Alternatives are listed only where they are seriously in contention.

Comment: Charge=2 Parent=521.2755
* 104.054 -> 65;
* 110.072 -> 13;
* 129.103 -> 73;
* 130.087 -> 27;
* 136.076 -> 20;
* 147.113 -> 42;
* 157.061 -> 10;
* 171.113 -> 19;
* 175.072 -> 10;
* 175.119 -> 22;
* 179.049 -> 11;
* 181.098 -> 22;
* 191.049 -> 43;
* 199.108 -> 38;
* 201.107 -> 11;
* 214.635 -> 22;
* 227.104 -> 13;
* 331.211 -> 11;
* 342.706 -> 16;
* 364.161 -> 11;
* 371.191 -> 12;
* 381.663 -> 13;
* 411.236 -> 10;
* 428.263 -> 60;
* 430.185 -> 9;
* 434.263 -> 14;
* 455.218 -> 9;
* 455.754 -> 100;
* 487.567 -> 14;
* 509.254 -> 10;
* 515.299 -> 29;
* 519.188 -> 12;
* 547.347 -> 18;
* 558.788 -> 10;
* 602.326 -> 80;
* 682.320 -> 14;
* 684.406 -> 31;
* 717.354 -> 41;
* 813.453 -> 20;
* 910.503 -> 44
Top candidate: MPEHISTVK
How sure: near certain, 99%
Monoisotopic mass: 1040.5325 Da; Precursor mass error: +3.8 ppm; Intensity explained: 46%; Backbone bonds with an ion: 6 of 8; Protein's organism: Homo sapiens; Order taken from the database: S6-V8
Marked peaks: 104.054 (imm. M), 110.072 (imm. H), 129.103 (y(1)-H2O), 130.087 (y(1)-NH3), 147.113 (y(1)), 201.107 (a(2)), 342.706 (y(6)++), 364.161 (internal-PEH), 434.263 (y(4)), 455.754 (y(8)++), 547.347 (y(5)), 684.406 (y(6)), 813.453 (y(7)), 910.503 (y(8))

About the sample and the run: Organism: Homo sapiens. Recorded for this sample: material: articular cartilage; clinical group: normal (Collins grade 0-1); treatment: no treatment; time: 21 days culture; medium: low-glucose phenol red-free DMEM. Proteins were digested with trypsin. Acquisition details: instrument Q Exactive HF-X, fragmentation HCD.